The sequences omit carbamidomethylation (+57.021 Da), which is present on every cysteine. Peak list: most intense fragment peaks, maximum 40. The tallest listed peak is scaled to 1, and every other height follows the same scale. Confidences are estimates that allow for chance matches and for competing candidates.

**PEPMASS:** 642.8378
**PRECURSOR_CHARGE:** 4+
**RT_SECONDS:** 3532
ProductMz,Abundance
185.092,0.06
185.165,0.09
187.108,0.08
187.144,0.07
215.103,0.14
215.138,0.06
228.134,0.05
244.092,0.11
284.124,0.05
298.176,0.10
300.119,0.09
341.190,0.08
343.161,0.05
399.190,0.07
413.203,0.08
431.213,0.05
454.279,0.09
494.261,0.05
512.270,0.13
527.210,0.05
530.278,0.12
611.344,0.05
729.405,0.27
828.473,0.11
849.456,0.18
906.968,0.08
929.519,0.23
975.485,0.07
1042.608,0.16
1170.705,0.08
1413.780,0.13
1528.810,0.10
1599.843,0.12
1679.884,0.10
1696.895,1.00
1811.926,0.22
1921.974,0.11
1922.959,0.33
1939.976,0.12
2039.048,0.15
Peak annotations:
- y3, 341.190
- y4, 454.279
- y6, 729.405
- y7, 828.473
- y8, 929.519
- y9, 1042.608
- y10, 1170.705
- y12, 1413.780
- y13, 1528.810
- y14, 1599.843
- y15, 1696.895
- y16, 1811.926
- y17, 1939.976
- y18, 2039.048
- b2, 215.103
- b5, 530.278
- y15-NH3, 1679.884
- y17-H2O, 1921.974
- y17-NH3, 1922.959
- b4-H2O, 399.190
- b5-H2O, 512.270
- b6-H2O, 611.344
- a2, 187.108
- int TL-CO, 187.144
- int TL, 215.138
- int VQ, 228.134
- int QD, 244.092
- int DPA, 284.124
- int VQD, 343.161
- int DTTL, 431.213
- int PADNE, 527.210
Candidate: VDTTLVQDPADNEKLTVFQLGHK - 0.99
Mods: none; Precursor error: -0.4 ppm; Share of listed intensity explained: 85%; Bond coverage: 15 of 22; From protein: Uncharacterized protein (SMACR_01282, A0A8S8ZXI4); Protein positions: 625-647; Taxon: Sordaria macrospora; Measured neutral mass: 2567.322 Da

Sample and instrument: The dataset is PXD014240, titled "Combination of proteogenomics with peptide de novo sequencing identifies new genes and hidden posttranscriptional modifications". Organism: Sordaria macrospora. Recorded for this sample: strain: R19027 (wild type); genotype: wild type; genome: PRJNA391581; material: mycelium; time: 7 days; medium: BMM liquid medium; method: trypsin digestion, pH 8. Proteolysis: trypsin.